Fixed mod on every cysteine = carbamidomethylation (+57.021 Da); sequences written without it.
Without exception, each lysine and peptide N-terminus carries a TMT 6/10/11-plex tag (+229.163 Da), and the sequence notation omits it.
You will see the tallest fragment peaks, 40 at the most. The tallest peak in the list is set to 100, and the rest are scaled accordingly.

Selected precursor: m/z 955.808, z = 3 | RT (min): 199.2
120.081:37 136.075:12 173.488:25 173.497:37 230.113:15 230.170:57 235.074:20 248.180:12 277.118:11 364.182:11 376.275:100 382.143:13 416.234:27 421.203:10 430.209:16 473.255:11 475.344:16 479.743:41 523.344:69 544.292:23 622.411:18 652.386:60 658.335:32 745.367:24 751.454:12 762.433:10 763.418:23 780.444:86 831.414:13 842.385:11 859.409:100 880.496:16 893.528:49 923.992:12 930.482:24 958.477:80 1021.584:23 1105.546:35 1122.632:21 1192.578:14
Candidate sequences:
#1 ADGANSNVFSM[+15.9949]FEQTQIQEFK | very high, 99%
Formula: C120[13C]8H195N29[15N]2O41S
Cleavages seen: 16 of 20
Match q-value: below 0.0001
Order taken from the database: A1-D2, M11-Q14
Peaks accounted for: immonium F at 120.08; int QT at 230.11; whole tag at 230.17; int SM[+15.9949] at 235.07; int FE at 277.12; y1 at 376.28; int FSM[+15.9949] at 382.14; b2 at 416.23; b3 at 473.26; y2 at 523.34; b4 at 544.29; y3 at 652.39; b5 at 658.34; b6 at 745.37; y4-H2O at 762.43; y4-NH3 at 763.42; y4 at 780.44; a7 at 831.41; b7-NH3 at 842.39; b7 at 859.41; y5 at 893.53; a8 at 930.48; b8 at 958.48; y6 at 1021.58; b9 at 1105.55; y7 at 1122.63; b10 at 1192.58

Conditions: The sample comes from Sus scrofa domesticus. Sample conditions: strain: Large White; material: myocardial tissue. The protein sample was treated with trypsin for digestion. Fragmentation by HCD; spectra measured on Orbitrap Fusion.